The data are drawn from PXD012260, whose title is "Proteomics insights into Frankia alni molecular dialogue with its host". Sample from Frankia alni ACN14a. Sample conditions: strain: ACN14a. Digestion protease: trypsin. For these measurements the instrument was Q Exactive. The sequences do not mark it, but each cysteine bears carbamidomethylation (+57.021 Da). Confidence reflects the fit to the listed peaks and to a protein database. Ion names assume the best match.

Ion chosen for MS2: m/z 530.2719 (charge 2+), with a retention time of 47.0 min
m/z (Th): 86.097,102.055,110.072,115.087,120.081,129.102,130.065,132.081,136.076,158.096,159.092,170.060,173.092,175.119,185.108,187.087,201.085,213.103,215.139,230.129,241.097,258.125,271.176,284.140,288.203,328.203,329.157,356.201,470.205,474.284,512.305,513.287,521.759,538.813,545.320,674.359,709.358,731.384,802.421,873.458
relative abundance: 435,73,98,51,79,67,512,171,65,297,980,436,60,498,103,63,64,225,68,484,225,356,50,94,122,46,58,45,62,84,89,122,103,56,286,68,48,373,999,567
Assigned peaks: 175.119 = y1 +R, 288.203 = y2 +L, 474.284 = y3 +W, 545.320 = y4 +A, 674.359 = y5 +E, 731.384 = y6 +G, 802.421 = y7 +A, 873.458 = y8 +A, 258.125 = b2 +WA, 329.157 = b3 +A, 271.176 = y2-NH3, 230.129 = a2, 521.759 = parent-NH3^2+, 173.092 = int(EA-CO), 201.085 = int(EA), 86.097 = imm L/I, 102.055 = imm E, 159.092 = imm W
Possible identities:
1. WAAGEAWLR | 0.99
Mods: none
Chemical formula: C50H70N14O12
Error: -0.5 ppm
Intensity explained: 65%
Bond coverage: 8 of 8
From protein: Stress-inducible protein putative adenine nucleotide-binding domain (FRAAL4747, Q0RGJ9)
Location: 13-21
Order not fixed by the main ion series: none